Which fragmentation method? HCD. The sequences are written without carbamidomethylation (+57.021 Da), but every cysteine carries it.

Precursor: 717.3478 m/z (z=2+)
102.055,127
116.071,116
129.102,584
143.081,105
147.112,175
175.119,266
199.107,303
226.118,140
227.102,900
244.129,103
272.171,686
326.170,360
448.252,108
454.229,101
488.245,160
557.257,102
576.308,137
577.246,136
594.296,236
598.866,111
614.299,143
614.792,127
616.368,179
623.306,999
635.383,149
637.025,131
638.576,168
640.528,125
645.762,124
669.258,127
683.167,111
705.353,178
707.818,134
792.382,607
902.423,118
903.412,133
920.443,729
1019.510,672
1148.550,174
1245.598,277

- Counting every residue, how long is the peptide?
  13 residues in total.

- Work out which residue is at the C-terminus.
  Arginine (R)

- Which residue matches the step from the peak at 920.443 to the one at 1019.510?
  The distance between the peaks is 99.067, which fits the residue mass of valine (V), 99.068.

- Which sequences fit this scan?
  STPEVQSEQSSVR
Match confidence: very strong
Not ruled out: none

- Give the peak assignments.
  175.119: y1
448.252: y4
576.308: y5
705.353: y6
792.382: y7
920.443: y8
1019.510: y9
1148.550: y10
1245.598: y11
623.306: y11²⁺
902.423: y8-H2O
903.412: y8-NH3
614.299: y11-H2O²⁺
614.792: y11-NH3²⁺
199.107: internal TP
227.102: internal PE
326.170: internal PEV
454.229: internal PEVQ
102.055: imm E

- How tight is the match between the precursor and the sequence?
  Compared with the calculated m/z (717.3470), the error amounts to +1.1 ppm.

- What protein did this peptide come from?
  Sperm acrosome membrane-associated protein 1 (SPACA1, Q9HBV2), residues 256 to 268.

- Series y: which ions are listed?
  y1, y4, y5, y6, y7, y8, y9, y10 and y11.

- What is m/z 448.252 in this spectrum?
  mz=448.252; ion=y4; description=the last 4 residues (SSVR), charge 1+